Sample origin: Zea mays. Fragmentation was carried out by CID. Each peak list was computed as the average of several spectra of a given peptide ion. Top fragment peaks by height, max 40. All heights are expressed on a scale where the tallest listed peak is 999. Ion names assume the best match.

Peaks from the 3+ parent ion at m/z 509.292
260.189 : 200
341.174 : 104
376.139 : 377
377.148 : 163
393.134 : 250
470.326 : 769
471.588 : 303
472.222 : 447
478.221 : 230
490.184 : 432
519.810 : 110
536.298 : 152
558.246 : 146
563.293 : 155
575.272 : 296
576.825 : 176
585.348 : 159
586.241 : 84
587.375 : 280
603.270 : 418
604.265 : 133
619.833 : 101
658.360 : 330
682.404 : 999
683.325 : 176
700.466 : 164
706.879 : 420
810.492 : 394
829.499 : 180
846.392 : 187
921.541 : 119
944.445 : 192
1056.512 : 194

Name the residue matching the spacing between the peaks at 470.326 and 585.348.
Difference 115.022, in line with aspartate (D) (residue mass 115.027).

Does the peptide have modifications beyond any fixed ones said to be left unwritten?
No, there is none to report.

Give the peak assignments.
  260.19 y2
  470.33 y4
  585.35 y5
  682.40 y6
  810.49 y7
  576.83 y10++
  658.36 y11++
  706.88 y12++
  471.59 y12+++
  603.27 b5
  1056.51 b9
  586.24 b5-NH3
  575.27 a5
  341.17 int KPD
  376.14 int PYD
  393.13 int YDN
  490.18 int PYDN
  536.30 int PDPIL
  377.15 int PYD iso1
  604.27 b5 iso1

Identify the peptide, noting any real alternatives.
LPYDNIKPDPILK (0.99)